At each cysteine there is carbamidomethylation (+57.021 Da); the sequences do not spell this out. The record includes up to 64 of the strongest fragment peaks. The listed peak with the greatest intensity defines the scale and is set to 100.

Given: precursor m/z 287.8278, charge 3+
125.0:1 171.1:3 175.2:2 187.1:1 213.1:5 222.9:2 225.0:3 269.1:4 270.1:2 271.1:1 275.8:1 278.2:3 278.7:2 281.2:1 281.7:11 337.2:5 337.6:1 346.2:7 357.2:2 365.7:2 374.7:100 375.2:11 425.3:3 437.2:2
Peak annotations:
m/z 374.7: y6++
m/z 281.7: y4++
m/z 346.2: y5++
m/z 213.1: y3++
m/z 425.3: y3
m/z 171.1: b2
m/z 278.7: b5-H2O++
Rank 1: LGEHHIR (98%)
Mods: none | Error: -0.1 ppm | Share of listed intensity explained: 75% | Bonds covered: 4 of 6 | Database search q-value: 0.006

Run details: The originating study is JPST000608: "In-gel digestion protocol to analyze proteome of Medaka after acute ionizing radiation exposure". Cleaved with trypsin. MS2 resolution: low (0.5 m/z tolerance).